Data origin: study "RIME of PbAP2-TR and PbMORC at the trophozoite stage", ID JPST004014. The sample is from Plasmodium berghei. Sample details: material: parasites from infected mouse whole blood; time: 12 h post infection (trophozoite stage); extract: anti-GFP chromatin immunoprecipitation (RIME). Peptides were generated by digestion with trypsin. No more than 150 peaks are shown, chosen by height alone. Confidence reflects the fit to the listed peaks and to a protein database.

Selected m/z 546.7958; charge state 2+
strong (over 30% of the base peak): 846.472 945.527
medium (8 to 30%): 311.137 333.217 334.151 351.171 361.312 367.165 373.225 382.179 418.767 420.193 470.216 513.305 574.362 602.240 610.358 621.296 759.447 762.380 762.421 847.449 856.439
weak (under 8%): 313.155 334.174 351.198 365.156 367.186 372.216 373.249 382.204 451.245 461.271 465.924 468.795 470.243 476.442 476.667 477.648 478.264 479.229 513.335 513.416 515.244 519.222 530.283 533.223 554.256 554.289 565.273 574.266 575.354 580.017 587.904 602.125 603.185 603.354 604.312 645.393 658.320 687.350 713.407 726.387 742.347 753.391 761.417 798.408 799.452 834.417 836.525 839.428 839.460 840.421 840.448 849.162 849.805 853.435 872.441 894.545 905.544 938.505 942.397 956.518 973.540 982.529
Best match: M[Oxidation]VSNAIQSVK
Confidence: very strong, 99%
Modifications: oxidation on M1; Cleavages seen: 7 of 9; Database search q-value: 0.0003; Species: Plasmodium berghei; Observed mass: 1091.577 Da; Stretches of unproven order: S8-K10
Peaks accounted for:
y3 333.217
y4 461.271
b5 519.222
y5 574.362
y6 645.393
b7-18 742.347
y7 759.447
y8 846.472
y9 945.527